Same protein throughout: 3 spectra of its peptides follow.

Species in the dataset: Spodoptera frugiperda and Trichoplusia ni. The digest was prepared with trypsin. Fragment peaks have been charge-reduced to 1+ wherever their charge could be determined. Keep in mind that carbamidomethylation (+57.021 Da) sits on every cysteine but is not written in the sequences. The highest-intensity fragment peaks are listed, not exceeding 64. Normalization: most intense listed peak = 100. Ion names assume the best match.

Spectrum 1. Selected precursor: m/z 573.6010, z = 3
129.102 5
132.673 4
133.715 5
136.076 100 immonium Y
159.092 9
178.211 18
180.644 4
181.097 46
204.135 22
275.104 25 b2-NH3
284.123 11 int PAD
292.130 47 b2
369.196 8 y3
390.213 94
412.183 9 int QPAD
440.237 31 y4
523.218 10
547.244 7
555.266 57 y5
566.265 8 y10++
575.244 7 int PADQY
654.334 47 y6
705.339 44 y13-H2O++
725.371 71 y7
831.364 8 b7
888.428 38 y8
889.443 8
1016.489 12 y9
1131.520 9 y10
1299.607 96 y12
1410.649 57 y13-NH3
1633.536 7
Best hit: YQQPADQYAVDAHGR
Est. probability: 99%

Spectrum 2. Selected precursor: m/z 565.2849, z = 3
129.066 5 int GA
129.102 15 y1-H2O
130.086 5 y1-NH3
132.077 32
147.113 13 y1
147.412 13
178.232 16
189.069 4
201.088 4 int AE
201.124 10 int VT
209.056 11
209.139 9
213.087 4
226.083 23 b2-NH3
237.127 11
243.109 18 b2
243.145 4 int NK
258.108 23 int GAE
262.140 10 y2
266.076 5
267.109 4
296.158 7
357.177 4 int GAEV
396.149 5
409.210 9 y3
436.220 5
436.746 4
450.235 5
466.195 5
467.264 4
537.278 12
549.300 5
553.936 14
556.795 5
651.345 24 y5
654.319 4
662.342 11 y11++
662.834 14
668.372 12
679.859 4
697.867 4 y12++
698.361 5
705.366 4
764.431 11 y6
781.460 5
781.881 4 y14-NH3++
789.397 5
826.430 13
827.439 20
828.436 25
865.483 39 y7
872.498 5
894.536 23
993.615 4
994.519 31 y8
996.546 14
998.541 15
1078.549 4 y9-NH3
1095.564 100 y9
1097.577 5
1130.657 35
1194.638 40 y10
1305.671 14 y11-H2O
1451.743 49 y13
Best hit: NQGAEVTETINKFDK
Est. probability: 99%

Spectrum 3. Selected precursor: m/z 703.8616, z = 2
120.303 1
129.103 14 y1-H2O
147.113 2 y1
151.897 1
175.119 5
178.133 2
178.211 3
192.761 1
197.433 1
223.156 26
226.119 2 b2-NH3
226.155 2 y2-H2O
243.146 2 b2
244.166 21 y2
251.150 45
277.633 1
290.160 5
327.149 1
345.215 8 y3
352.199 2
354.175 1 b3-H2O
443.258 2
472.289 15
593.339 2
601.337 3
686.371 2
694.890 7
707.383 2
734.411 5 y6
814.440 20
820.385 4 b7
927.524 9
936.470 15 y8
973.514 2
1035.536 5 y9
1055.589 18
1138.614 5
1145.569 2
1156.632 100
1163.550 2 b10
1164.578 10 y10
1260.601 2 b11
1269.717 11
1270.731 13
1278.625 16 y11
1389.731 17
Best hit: KNEVSDFIETPK
Est. probability: 99%

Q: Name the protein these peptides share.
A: G patch domain-containing protein 1 homolog (LOC113494288, A0A7E5VJJ0, Trichoplusia ni).

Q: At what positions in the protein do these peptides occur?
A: YQQPADQYAVDAHGR (32-46), NQGAEVTETINKFDK (686-700), KNEVSDFIETPK (721-732).

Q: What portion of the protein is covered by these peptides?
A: Coverage 5% (42/855 residues).